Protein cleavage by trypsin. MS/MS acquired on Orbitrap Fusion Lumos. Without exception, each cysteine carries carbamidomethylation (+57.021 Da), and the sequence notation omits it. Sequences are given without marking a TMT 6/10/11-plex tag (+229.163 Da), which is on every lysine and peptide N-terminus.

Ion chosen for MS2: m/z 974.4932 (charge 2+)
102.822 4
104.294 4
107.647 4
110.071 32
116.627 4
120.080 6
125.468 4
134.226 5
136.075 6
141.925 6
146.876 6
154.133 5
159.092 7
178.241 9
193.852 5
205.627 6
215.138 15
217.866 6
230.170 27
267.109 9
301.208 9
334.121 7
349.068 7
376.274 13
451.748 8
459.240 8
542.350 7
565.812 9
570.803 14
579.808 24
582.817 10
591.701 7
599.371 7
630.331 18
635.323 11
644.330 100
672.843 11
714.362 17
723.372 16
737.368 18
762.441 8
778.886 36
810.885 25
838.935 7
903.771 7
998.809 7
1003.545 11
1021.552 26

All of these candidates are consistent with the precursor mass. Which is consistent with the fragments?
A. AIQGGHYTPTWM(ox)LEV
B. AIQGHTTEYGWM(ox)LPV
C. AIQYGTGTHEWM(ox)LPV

AIQYGTGTHEWM(ox)LPV, candidate C.

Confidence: 0.98
Fragment annotation:
* 215.138 = y2
* 301.208 = b1
* 542.350 = b3
* 762.441 = b5
* 1021.552 = b8
* 579.808 = b9^2
* 644.330 = b10^2
* 737.368 = b11^2
* 810.885 = b12^2
* 1003.545 = b8-H2O
* 570.803 = b9-H2O^2
* 635.323 = b10-H2O^2
* 267.109 = int(HE)
* 334.121 = int(WM(ox))
* 110.071 = H immonium
* 136.075 = Y immonium
* 159.092 = W immonium
* 230.170 = cleaved tag